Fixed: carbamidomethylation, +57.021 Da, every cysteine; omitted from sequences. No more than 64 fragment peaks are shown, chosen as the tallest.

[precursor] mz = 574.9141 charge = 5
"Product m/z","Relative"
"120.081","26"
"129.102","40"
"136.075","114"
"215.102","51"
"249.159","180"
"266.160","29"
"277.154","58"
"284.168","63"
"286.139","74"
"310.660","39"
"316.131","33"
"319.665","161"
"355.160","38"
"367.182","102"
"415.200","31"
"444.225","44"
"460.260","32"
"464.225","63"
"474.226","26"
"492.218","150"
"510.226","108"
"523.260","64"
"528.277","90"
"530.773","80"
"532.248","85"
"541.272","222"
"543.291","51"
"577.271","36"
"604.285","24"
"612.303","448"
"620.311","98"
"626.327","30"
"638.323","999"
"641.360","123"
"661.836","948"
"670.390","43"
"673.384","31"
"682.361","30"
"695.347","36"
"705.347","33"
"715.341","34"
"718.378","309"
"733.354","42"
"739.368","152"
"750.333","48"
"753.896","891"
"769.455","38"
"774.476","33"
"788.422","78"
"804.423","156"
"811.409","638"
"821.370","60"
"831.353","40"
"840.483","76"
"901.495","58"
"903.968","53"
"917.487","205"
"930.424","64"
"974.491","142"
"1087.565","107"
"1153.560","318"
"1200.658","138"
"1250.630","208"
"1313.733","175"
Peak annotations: 120.081 is immonium F, 129.102 is y1-H2O, 136.075 is immonium Y, 249.159 is a2, 266.160 is y2-H2O, 277.154 is b2, 284.168 is y2, 310.660 is y6-H2O++, 316.131 is internal PSM, 319.665 is y6++, 355.160 is internal PGAE, 415.200 is internal PSMV, 444.225 is internal KPSM, 492.218 is internal PGAEH, 523.260 is y5-H2O, 541.272 is y5, 620.311 is y6-H2O, 638.323 is y6, 682.361 is b12++, 705.347 is b6, 739.368 is y7, 804.423 is b7, 1153.560 is y11, 1250.630 is b11
Interpretation: YLADNKVIFEGILLKPSMVTPGAEHK 0.90
PTMs: none | Precursor mass error: -2.5 ppm | Explained intensity: 37% | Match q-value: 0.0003 | Source protein: Fructose-bisphosphate aldolase (A6XGS0) | Position in protein: 41-66 | Precursor neutral mass: 2869.534 Da | Residues whose order the peaks leave open: Y1-L2, A3-K6, I8-G11, L13-K15, P16-V19, G22-E24, H25-K26

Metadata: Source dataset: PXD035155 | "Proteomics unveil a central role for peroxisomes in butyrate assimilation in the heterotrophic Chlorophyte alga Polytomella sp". Sample: Polytomella sp. SAG 198.80. Conditions of this sample: strain: SAG 198.80; material: cells; medium: HBP medium with butyrate (1 gC/L); time: exponential growth phase. The digesting enzyme was trypsin. The peptides were measured on Q Exactive HF.